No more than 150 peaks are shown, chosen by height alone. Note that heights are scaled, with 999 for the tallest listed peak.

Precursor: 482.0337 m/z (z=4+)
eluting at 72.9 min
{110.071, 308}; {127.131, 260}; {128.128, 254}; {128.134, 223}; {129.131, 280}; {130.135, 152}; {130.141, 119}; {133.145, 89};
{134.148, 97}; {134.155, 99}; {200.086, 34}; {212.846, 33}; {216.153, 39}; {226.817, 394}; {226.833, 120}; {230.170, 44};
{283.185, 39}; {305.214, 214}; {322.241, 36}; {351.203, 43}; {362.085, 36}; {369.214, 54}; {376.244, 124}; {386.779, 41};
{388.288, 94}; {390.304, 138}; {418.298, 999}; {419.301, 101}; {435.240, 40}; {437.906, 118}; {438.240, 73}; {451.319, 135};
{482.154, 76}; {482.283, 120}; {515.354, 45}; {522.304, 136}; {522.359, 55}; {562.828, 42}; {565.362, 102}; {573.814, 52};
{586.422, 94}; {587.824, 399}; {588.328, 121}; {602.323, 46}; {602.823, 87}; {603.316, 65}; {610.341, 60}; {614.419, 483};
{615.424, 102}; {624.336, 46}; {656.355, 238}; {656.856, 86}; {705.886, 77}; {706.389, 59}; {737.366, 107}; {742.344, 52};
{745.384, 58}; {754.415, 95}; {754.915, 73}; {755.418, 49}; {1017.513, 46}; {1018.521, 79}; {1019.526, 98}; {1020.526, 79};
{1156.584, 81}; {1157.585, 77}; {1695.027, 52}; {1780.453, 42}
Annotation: y1 +K(+304.21) = 451.319 | y2 +N = 565.362 | y2 2+ = 283.185 | y6 2+ = 522.304 | y7 2+ +M = 587.824 | y8 2+ +H = 656.355 | y8 3+ = 437.906 | y9 2+ +V = 705.886 | y10 2+ +P = 754.415 | b1 +(+304.21)-I = 418.298 | b2 +P = 515.354 | b3 +V = 614.419 | b4 2+ +H = 376.244 | b7 2+ +MIE(+21.98) = 573.814 | b8 2+ +T = 624.336 | a1 = 390.304 | a3 = 586.422 | immonium H = 110.071 | cleaved tag = 305.214 | tag reporter = 127.131 | tag reporter = 128.128 | tag reporter = 128.134 | tag reporter = 129.131 | tag reporter = 130.135 | tag reporter = 130.141 | tag reporter = 133.145 | tag reporter = 134.148 | tag reporter = 134.155 | b1 isotope = 419.301 | y8 3+ isotope = 438.240 | y7 2+ isotope = 588.328 | b3 isotope = 615.424 | y8 2+ isotope = 656.856 | y9 2+ isotope = 706.389 | y10 2+ isotope = 754.915 | y10 2+ 2nd isotope = 755.418
Putative peptide: (+304.21)-IPVHMIETINK(+304.21), carrying a sodium ion in place of a proton (+21.982 Da) at an undetermined site (prob. 90%)
From protein: RNA polymerase sigma factor SigA (rpoD, Q6MR57); Location: 448-458; Neutral mass: 1924.106 Da

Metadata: Proteins were proteolysed with trypsin. Measured on Orbitrap Fusion Lumos.